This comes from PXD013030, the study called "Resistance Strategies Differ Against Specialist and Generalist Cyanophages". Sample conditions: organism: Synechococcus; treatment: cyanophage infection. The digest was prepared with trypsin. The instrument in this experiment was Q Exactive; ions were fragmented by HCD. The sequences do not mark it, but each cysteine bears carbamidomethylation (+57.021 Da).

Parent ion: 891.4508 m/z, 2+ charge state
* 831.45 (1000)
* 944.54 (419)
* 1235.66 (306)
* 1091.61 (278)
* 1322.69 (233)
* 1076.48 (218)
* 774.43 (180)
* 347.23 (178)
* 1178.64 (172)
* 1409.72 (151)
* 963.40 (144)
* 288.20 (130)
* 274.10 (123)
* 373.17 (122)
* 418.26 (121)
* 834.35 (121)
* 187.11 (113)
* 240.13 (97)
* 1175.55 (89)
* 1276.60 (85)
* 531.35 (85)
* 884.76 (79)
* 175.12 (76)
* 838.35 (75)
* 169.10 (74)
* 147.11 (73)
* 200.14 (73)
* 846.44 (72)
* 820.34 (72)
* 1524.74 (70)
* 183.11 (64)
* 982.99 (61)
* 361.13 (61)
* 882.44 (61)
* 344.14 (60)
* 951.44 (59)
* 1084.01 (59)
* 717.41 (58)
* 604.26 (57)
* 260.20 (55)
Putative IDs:
- VSADSSGSFIGGGELASLK 99%
Molecular formula: C76H124N20O29
Error: +1.5 ppm
Matched intensity: 76%
Cleavages seen: 16 of 18
Specificity: one end was not made by the enzyme
Matched peaks: y1 147.11, b2-H2O 169.10, b2 187.11, b3-H2O 240.13, y2 260.20, int. SAD 274.10, y3 347.23, int. SADS 361.13, b4 373.17, y4 418.26, y5 531.35, b7 604.26, y7 717.41, y8 774.43, b9-H2O 820.34, y9 831.45, b9 838.35, precursor-H2O^2 882.44, y10 944.54, b10 951.44, y11 1091.61, y12 1178.64, y13 1235.66, y14 1322.69, y15 1409.72, y16 1524.74